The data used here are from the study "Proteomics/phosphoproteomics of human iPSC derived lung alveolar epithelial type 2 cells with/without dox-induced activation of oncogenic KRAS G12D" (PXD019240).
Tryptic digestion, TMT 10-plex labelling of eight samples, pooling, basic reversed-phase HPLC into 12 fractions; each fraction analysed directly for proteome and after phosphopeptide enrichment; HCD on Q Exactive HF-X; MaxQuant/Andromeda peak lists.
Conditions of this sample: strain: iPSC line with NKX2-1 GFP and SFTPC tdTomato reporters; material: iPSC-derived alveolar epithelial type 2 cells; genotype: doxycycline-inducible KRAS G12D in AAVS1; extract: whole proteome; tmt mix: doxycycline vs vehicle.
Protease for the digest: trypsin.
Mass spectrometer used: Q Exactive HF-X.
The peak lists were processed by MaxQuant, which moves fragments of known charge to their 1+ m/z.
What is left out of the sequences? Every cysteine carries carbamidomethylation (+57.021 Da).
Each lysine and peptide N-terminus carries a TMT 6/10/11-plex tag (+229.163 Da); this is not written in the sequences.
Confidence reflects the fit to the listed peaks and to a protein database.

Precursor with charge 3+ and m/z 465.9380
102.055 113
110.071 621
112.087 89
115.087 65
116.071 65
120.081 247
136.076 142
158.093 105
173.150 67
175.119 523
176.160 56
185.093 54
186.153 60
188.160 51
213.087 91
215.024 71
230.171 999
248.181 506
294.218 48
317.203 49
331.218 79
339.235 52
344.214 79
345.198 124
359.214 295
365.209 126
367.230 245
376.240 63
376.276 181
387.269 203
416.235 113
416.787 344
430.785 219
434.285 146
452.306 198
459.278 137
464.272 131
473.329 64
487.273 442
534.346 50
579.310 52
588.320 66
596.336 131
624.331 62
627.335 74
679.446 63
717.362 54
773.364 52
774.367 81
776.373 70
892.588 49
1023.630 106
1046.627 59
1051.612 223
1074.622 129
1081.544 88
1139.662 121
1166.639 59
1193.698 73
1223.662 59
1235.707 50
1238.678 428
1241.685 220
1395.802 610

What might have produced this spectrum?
{"DAATEKFR": "99%"}

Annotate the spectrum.
175.119 -> y1 | 679.446 -> y3 | 1051.612 -> y7 | 345.198 -> b1 | 416.235 -> b2 | 487.273 -> b3 | 588.320 -> b4 | 717.362 -> b5 | 1074.622 -> b6 | 158.093 -> y1-NH3 | 317.203 -> a1 | 459.278 -> a3 | 1046.627 -> a6 | 1395.802 -> parent | 102.055 -> imm(E) | 112.087 -> imm(R-NH3) | 120.081 -> imm(F) | 230.171 -> intact tag

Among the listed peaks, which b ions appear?
b1, b2, b3, b4, b5 and b6.

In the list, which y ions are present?
y1, y3 and y7.

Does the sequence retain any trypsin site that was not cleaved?
1 in total, after K6.

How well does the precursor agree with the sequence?
The calculated value is m/z 465.9381, and the resulting error is -0.1 ppm.